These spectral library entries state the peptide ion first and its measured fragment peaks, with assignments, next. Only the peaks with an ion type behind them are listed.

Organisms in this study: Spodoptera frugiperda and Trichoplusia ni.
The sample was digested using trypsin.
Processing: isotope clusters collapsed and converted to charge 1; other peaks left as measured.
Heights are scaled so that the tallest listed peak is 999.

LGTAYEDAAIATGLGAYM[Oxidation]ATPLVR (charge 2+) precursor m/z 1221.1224
136.076  185 = Y immonium
175.119  327 = y1
235.107  80 = internal-AY
254.150  90 = b3-H2O
258.109  48 = internal-DAA
272.158  65 = b3
293.112  86 = internal-YE
325.187  118 = b4-H2O
343.197  68 = b4
371.190  63 = internal-DAAI
408.138  91 = internal-YED
479.176  62 = internal-AYED
484.325  465 = y4
568.348  55 = y5-NH3
585.374  99 = y5
617.287  76 = b6-H2O
635.303  54 = b6
656.407  96 = y6
732.318  73 = b7-H2O
750.330  54 = b7
821.370  64 = b8
874.389  242 = b9-H2O
892.406  158 = b9
902.509  95 = y8-CH4SO
966.509  71 = y8
973.552  65 = y9-CH4SO
1030.567  331 = y10-CH4SO
1094.566  249 = y10
1143.655  105 = y11-CH4SO
1200.675  401 = y12-CH4SO
1207.642  86 = y11
1264.673  252 = y12
1301.717  451 = y13-CH4SO
1365.721  233 = y13
1372.758  999 = y14-CH4SO
1436.752  555 = y14
1485.841  425 = y15-CH4SO
1549.836  162 = y15
1556.872  148 = y16-CH4SO
1620.874  125 = y16
1627.918  60 = y17-CH4SO
1742.945  119 = y18-CH4SO
Confidence: 0.99

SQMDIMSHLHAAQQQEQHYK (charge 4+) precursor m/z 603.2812
110.072  807 = H immonium
129.102  303 = y1-H2O
130.086  180 = y1-NH3
136.076  274 = Y immonium
143.082  128 = internal-AA
147.113  336 = y1
199.071  195 = b2-NH3
201.069  116 = internal-MS-H2O
201.123  553 = internal-DI-CO
216.098  999 = b2
219.080  156 = internal-MS
225.099  132 = internal-SH
229.118  171 = internal-DI
247.075  367 = internal-MD
251.150  140 = internal-HL
301.131  172 = internal-HY
310.176  331 = y2
338.182  100 = internal-SHL
356.138  104 = internal-MSH
360.158  156 = internal-MDI
447.236  229 = y3
558.271  130 = y4-NH3
575.298  118 = y4
704.334  185 = y5
815.370  143 = y6-NH3
832.392  217 = y6
943.430  203 = y7-NH3
960.453  119 = y7
1070.494  85 = y8-H2O
1159.546  146 = y9
1230.590  93 = y10
1367.645  328 = y11
1480.731  106 = y12
1687.787  102 = y14-NH3
1704.815  223 = y14
1818.838  130 = y15-NH3
1835.861  294 = y15
1948.947  96 = y16
2063.962  116 = y17
Confidence: 0.99